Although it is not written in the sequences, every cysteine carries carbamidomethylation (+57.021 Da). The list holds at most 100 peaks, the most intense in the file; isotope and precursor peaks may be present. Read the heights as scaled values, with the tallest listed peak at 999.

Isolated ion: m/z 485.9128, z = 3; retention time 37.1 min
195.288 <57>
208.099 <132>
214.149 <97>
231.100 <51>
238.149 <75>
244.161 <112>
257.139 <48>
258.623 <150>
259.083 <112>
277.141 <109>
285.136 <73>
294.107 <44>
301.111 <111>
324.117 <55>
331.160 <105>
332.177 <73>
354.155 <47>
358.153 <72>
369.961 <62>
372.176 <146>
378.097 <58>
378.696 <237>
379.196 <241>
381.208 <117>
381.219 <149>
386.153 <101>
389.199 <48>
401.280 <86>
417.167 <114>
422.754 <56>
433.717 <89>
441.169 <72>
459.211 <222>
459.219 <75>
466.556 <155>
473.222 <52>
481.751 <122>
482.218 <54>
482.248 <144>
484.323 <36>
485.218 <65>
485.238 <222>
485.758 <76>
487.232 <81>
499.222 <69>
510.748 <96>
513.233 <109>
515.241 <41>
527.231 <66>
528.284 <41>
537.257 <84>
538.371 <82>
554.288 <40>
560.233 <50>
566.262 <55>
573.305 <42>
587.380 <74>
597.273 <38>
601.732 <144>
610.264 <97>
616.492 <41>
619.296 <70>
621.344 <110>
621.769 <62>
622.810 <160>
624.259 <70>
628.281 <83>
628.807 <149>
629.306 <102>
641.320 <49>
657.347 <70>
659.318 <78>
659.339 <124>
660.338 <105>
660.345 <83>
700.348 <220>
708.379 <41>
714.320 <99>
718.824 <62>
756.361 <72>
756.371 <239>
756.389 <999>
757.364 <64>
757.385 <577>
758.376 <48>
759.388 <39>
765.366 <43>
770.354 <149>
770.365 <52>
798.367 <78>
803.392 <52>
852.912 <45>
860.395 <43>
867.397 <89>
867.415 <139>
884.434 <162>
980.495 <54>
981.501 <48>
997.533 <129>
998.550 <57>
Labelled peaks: y2 = 244.16, EEL internal = 372.18, y6^2 = 378.70, y3 = 381.22, b4 = 459.21, y4 = 528.28, b5-H2O = 554.29, y10-H2O^2 = 619.30, y5 = 659.34, y5 13C = 660.34, y5 13C = 660.35, b6 = 700.35, y6 = 756.39, y7-NH3 = 867.42, y7 = 884.43, y8-NH3 = 980.50, y8-NH3 13C = 981.50, y8 = 997.53
Sequence: TVEELQPMFHPK (99%)
Chemical formula: C66H102N16O19S
Error: -4.3 ppm
Cleavages seen: 7 of 11
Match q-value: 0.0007
From protein: Acetate--CoA ligase [ADP-forming] I (NEF87_001703, A0ABY6HPG9)
Residues: 5-16
Organism: Candidatus Lokiarchaeum

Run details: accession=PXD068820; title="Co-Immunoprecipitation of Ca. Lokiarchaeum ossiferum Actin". Sample: Candidatus Lokiarchaeum ossiferum. The sample: material: formaldehyde-crosslinked cell lysate; treatment: IgG beads (control); extract: immunoprecipitation, on-bead digest. Proteolysis: trypsin. Acquired on timsTOF HT.